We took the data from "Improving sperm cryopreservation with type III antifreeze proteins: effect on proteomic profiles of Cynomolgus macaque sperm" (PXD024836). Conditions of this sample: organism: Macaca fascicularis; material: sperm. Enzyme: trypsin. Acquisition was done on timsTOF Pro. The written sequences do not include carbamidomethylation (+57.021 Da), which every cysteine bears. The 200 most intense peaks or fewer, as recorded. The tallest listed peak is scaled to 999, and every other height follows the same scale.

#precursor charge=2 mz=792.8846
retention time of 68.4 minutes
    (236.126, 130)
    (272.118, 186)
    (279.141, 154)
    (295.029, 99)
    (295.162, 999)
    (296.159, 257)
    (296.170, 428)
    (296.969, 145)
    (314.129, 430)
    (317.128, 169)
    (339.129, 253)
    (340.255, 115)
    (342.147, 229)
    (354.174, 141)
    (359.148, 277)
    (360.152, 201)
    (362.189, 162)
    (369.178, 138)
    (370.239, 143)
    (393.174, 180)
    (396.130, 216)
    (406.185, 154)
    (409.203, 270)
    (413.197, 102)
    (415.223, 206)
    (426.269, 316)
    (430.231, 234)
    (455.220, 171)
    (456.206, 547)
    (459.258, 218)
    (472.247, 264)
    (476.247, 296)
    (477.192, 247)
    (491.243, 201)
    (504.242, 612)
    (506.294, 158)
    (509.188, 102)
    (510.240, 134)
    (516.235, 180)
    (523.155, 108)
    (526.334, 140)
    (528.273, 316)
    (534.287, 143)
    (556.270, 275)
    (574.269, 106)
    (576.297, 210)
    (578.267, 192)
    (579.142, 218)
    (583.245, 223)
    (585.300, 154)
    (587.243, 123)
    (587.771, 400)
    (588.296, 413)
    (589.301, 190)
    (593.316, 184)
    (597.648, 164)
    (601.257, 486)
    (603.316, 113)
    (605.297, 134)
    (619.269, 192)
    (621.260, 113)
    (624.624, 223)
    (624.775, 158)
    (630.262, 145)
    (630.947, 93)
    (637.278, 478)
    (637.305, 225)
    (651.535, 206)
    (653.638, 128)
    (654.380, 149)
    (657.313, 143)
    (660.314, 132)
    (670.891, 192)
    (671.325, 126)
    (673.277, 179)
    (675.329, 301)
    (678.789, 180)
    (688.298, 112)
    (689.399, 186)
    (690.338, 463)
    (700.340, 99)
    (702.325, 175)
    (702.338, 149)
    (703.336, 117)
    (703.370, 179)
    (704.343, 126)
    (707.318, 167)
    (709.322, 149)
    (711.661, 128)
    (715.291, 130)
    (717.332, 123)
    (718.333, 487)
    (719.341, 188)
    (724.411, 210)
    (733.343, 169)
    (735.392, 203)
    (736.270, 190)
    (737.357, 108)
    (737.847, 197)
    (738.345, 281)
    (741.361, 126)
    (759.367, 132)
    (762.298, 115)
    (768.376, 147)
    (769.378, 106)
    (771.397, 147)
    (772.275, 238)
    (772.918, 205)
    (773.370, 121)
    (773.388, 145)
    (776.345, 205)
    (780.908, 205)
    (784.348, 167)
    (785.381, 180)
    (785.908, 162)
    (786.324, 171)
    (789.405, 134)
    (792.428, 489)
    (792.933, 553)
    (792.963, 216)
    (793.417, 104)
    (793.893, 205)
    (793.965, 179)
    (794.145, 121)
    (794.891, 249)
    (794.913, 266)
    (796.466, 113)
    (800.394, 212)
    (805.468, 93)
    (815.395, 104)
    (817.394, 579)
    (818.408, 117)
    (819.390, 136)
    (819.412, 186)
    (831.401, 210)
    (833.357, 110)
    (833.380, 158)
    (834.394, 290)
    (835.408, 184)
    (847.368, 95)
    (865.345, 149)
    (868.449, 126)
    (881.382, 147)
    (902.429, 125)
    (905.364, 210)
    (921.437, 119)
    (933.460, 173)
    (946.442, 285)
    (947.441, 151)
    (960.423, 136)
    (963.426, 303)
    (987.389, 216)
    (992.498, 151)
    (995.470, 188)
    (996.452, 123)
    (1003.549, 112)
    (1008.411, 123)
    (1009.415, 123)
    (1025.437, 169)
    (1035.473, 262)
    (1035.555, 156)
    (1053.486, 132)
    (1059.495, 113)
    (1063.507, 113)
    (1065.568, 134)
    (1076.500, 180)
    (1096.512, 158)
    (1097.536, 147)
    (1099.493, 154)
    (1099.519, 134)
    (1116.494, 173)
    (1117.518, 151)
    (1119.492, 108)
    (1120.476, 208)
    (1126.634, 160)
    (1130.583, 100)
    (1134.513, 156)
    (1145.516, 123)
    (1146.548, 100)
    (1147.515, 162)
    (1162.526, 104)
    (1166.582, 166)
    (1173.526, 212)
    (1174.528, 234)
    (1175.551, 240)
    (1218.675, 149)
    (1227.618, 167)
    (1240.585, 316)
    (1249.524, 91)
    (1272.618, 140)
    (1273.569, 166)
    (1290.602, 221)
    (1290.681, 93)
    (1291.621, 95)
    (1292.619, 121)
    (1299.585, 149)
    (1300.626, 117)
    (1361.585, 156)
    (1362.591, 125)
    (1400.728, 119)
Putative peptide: DVGSPYVVESTGVYL (prob. 0.99)
Elemental formula: C72H109N15O25; Mass error: -10.9 ppm; Share of listed intensity explained: 17%; Cleavages seen: 9 of 14; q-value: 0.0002; Measured neutral mass: 1583.755 Da; Termini: one end was not made by the enzyme; Order not shown by the fragments: D1-G3, S10-T11, G12-V13, Y14-L15
Matched peaks:
272.118	b3+
295.162	y2+
359.148	b4+
456.206	b5+
534.287	y5-H2O+
601.257	b6-H2O+
619.269	b6+
690.338	a7+
718.333	b7+
719.341	b7+ 13C
768.376	y7+
769.378	y7+ 13C
789.405	a8+
817.394	b8+
946.442	b9+
947.441	b9+ 13C
1116.494	b11-H2O+
1134.513	b11+
1173.526	b12-H2O+
1174.528	b12-H2O+ 13C
1272.618	b13-H2O+
1290.602	b13+